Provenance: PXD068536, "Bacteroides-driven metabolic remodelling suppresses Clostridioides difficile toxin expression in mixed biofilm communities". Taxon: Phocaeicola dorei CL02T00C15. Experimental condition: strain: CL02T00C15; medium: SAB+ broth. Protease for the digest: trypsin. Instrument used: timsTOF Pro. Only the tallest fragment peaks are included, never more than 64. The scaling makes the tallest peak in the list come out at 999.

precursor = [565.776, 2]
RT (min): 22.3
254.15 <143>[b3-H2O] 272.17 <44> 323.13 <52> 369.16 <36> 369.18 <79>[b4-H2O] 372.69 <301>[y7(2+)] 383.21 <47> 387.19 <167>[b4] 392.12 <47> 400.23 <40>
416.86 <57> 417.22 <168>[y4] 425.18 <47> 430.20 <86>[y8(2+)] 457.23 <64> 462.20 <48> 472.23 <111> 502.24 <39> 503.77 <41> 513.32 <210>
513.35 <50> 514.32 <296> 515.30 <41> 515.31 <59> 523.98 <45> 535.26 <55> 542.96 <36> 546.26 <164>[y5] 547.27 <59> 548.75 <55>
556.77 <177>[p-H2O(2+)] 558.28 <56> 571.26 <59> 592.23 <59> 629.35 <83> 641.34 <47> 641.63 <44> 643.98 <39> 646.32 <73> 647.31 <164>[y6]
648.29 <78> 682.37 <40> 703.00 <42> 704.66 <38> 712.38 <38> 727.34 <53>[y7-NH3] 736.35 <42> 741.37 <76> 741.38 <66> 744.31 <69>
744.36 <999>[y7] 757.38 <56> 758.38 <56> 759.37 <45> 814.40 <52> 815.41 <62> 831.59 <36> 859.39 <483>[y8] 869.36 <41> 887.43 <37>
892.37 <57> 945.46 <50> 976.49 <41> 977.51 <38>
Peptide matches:
1) GTIDPTEANGR [confident]
PTMs: none
Monoisotopic mass: 1129.5364 Da
Stretches of unproven order: G1-I3, A8-R11